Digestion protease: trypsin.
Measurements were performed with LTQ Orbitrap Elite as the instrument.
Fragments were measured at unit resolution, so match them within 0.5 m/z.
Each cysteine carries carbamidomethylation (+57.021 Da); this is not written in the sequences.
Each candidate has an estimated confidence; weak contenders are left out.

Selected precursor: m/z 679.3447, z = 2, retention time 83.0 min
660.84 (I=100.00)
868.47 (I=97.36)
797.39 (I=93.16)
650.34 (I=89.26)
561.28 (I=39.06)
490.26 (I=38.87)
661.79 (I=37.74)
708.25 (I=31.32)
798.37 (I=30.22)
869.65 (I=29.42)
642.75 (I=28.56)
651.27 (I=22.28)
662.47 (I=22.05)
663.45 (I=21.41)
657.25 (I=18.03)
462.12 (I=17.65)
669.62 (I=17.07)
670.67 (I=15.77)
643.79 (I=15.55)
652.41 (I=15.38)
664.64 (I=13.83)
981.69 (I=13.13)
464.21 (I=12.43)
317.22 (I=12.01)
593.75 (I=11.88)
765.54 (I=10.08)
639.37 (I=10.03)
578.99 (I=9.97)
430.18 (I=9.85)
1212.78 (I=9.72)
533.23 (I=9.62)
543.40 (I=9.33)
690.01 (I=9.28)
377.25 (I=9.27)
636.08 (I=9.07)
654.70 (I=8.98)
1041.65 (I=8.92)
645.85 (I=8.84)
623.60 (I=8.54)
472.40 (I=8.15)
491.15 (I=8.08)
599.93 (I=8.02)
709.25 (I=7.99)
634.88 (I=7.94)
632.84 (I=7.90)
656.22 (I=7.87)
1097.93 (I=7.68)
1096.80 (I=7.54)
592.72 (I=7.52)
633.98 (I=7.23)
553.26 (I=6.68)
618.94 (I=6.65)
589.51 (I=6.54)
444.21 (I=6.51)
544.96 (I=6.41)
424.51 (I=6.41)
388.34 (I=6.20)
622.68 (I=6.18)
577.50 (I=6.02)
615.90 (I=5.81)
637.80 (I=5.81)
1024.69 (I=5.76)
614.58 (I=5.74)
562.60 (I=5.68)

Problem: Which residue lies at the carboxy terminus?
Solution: Lysine (K)

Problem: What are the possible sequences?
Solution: GGFDLAFGEFGLK (99%)

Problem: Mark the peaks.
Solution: 317.22 y3, 377.25 b4, 464.21 y4, 490.26 b5, 491.15 b5+i, 533.23 a6, 561.28 b6, 650.34 y6, 651.27 y6+i, 708.25 b7, 709.25 b7+i, 797.39 y7, 798.37 y7+i, 868.47 y8, 869.65 y8+i, 981.69 y9

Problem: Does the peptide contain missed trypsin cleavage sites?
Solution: Zero missed sites.

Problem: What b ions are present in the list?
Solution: b4, b5, b6 and b7.

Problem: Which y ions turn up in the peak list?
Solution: y3, y4, y6, y7, y8 and y9.